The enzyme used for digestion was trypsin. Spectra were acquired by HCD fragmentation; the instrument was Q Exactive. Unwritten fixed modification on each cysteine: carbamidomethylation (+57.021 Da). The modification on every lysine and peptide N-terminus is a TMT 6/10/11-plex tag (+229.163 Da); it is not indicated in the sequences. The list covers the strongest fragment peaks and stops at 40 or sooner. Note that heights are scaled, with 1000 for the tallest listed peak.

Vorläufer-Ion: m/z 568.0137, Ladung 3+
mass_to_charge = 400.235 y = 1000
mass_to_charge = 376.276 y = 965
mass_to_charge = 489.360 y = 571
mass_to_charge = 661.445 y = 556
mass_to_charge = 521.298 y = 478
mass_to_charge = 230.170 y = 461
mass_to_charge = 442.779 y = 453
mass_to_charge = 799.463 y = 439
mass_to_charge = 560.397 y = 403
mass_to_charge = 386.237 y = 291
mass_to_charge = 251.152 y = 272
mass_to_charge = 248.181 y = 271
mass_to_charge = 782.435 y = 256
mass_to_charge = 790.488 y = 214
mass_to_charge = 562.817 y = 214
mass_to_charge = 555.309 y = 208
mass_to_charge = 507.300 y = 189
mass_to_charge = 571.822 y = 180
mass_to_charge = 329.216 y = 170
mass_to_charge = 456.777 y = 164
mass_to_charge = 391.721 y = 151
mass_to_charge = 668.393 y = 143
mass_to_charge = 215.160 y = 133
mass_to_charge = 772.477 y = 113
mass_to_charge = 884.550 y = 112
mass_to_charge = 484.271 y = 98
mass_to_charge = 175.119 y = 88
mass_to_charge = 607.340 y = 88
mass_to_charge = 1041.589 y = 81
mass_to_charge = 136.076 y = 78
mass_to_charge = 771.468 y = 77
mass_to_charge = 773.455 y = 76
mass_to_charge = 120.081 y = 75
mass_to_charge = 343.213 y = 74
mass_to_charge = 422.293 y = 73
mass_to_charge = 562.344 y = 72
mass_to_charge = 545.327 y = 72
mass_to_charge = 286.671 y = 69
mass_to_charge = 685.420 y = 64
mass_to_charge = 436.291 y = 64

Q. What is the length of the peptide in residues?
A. A total of 11 residues.

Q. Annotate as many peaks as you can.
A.
400.24 → b5++
376.28 → y1
489.36 → y2
661.45 → y4
521.30 → b7++
230.17 → cleaved tag
799.46 → b5
560.40 → y3
251.15 → b2++
782.44 → b5-NH3
790.49 → y5
562.82 → b8-H2O++
555.31 → b3-NH3
571.82 → b8++
456.78 → b6++
391.72 → b5-NH3++
668.39 → b4-NH3
772.48 → y5-H2O
484.27 → b2-NH3
607.34 → b9++
1041.59 → b7
771.47 → a5
773.46 → y5-NH3
343.21 → b4++
286.67 → b3++
685.42 → b4

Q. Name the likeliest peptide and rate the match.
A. RDALNIETAIK, probability 99%

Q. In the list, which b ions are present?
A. b2, b3, b4, b5, b6, b7, b8 and b9.

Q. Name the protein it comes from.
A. Annexin A2 (ANXA2, P07355), residues 37 to 47 (not unique: other genes encoding it, 1).